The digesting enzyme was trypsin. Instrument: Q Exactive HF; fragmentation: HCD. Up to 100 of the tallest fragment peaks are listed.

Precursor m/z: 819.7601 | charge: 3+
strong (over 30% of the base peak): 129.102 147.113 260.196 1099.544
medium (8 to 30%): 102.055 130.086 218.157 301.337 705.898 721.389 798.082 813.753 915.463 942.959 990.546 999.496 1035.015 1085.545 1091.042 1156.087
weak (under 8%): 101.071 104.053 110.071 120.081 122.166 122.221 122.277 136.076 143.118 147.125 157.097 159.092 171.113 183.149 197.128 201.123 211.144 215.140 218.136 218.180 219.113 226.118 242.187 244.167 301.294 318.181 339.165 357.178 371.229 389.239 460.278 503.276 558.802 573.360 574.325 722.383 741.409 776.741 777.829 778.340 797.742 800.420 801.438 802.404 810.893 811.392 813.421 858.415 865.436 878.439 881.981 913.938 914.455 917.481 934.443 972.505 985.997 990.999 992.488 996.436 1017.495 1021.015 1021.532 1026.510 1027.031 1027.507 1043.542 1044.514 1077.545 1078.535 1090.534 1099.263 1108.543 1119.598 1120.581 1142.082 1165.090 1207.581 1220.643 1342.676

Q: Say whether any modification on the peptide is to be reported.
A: No reportable modification.

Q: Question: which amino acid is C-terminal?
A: K = lysine.

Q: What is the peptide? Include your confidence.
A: ELNLCREQLLEREEEIAELK, probability 99%

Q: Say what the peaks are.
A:
| m/z | ion |
|---|---|
| 1099.54 | b9 |
| 147.11 | y1 |
| 260.20 | y2 |
| 129.10 | y1-H2O |
| 1035.02 | b17++ |
| 130.09 | y1-NH3 |
| 942.96 | b15++ |
| 1156.09 | b19++ |
| 999.50 | b16++ |
| 102.06 | a1 |
| 813.75 | p-H2O+++ |
| 1091.04 | b18-NH3++ |
| 242.19 | y2-H2O |
| 776.74 | y19+++ |
| 215.14 | a2 |
| 800.42 | y13++ |
| 878.44 | b14++ |
| 1090.53 | b18-H2O++ |
| 371.23 | y3-H2O |
| 986.00 | y16-NH3++ |
| 934.44 | b15-NH3++ |
| 389.24 | y3 |
| 460.28 | y4 |
| 101.07 | Q immonium |
| 558.80 | y9++ |
| 1026.51 | b17-NH3++ |
| 813.42 | y7-H2O |
| 339.17 | b3-H2O |
| 573.36 | y5 |
| 858.42 | b7 |
| 991.00 | b16-NH3++ |
| 357.18 | b3 |